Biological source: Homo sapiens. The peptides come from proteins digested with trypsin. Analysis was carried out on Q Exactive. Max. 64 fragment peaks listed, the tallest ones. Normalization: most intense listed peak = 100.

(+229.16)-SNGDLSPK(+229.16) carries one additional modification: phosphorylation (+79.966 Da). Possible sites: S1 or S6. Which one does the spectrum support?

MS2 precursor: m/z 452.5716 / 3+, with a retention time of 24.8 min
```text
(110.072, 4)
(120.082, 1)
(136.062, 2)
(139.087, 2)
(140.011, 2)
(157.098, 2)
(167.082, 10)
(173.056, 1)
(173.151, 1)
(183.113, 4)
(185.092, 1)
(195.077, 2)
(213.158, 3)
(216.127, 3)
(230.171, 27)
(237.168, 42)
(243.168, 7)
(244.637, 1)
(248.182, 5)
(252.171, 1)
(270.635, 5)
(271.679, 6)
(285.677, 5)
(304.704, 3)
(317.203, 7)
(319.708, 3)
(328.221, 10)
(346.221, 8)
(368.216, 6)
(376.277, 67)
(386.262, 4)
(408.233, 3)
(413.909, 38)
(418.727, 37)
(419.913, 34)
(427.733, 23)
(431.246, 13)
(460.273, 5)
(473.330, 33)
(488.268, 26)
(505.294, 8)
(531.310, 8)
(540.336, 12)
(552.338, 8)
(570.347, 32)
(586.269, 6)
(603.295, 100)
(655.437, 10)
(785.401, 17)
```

site: S6 | peptide: (+229.16)-SNGDLS(+79.97)PK(+229.16). Putting the modification on S6 matches b2 at 431.246, b3 at 488.268 and b4 at 603.295; putting it on S1 does not.

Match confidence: confident
Fragment annotation: [(173.056, "int GD"), (230.171, "intact tag"), (237.168, "y2^2"), (271.679, "y3-H3PO4^2"), (317.203, "b1"), (328.221, "y4-H3PO4^2"), (376.277, "y1"), (419.913, "precursor-H3PO4^3"), (431.246, "b2"), (460.273, "a3"), (473.330, "y2"), (488.268, "b3"), (586.269, "b4-NH3"), (603.295, "b4"), (655.437, "y4-H3PO4"), (785.401, "b6-H3PO4")]